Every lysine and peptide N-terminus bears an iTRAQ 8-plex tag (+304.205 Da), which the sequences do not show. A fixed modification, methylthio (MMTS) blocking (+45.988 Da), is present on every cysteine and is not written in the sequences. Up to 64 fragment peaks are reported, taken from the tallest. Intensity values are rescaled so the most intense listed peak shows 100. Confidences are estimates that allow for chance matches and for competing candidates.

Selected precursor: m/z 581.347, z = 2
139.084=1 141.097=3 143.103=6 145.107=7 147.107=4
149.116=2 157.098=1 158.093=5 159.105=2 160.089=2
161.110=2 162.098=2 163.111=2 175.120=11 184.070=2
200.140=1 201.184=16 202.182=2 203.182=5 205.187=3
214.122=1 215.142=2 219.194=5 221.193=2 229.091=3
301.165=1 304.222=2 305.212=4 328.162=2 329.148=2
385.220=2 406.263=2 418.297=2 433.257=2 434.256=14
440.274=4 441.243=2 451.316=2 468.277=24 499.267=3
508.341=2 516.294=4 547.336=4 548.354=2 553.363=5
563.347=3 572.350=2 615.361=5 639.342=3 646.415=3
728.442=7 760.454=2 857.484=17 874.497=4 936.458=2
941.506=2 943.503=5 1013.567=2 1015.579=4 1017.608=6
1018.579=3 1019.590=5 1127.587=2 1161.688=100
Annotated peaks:
y1 175.120
y4 516.294
y5 615.361
y6 728.442
b1 434.256
b2 547.336
b3 646.415
b4 760.454
b5 874.497
y1-NH3 158.093
y3-NH3 385.220
y4-NH3 499.267
a1 406.263
p-H2O²⁺ 572.350
p 1161.688
intact tag 305.212
Candidates, best first:
1) EIVNNIR - high
Intensity explained: 48%
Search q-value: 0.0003
Order taken from the database: none

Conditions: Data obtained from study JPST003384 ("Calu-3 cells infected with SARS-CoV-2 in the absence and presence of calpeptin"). The sample comes from Homo sapiens. Conditions of this sample: strain: Calu-3; material: cells. Digestion of the proteins employed trypsin. For these measurements the instrument was TripleTOF 5600.